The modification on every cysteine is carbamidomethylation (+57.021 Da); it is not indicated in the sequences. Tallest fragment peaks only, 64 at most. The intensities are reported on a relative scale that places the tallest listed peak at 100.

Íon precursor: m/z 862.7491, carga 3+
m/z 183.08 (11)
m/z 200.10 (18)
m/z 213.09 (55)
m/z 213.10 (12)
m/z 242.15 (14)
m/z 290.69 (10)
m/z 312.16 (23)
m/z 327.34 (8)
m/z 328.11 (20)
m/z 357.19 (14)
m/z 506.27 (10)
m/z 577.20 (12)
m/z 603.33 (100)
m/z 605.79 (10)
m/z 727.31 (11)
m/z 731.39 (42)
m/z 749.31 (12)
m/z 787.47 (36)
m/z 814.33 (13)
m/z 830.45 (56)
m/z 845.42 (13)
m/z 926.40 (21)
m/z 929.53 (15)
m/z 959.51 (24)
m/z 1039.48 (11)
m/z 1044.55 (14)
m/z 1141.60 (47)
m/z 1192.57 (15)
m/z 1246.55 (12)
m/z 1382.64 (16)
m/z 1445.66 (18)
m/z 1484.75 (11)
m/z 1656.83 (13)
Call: AQEEM(ox)AHLLYGADPDVVQPMTVR, probable, 90%
PTMs: oxidation on M5 | Calculated mass: 2585.2254 Da | Explained intensity: 62% | Precursor neutral mass: 2585.225 Da | Residues the ladder does not order: A1-Q2, E3-L8, Y10-D13, P19-R23
Fragment assignments:
m/z 183.08 (11) b2-17
m/z 200.10 (18) b2
m/z 213.09 (55) int(DP)
m/z 213.10 (12) none
m/z 242.15 (14) none
m/z 290.69 (10) none
m/z 312.16 (23) int(PDV)
m/z 327.34 (8) none
m/z 328.11 (20) int(DPD)
m/z 357.19 (14) y6-18^2
m/z 506.27 (10) none
m/z 577.20 (12) none
m/z 603.33 (100) y5
m/z 605.79 (10) none
m/z 727.31 (11) none
m/z 731.39 (42) y6
m/z 749.31 (12) none
m/z 787.47 (36) none
m/z 814.33 (13) none
m/z 830.45 (56) y7
m/z 845.42 (13) none
m/z 926.40 (21) b8
m/z 929.53 (15) y8
m/z 959.51 (24) none
m/z 1039.48 (11) b9
m/z 1044.55 (14) y9
m/z 1141.60 (47) y10
m/z 1192.57 (15) none
m/z 1246.55 (12) none
m/z 1382.64 (16) none
m/z 1445.66 (18) none
m/z 1484.75 (11) none
m/z 1656.83 (13) none

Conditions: The sample was taken from Arabidopsis thaliana. Recorded for this sample: treatment: bait: anti-FLAG immunoprecipitation; extract: anti-FLAG immunoprecipitate. Protein digestion was performed with trypsin. The fragmentation method was HCD, and the measurements were made on Q Exactive.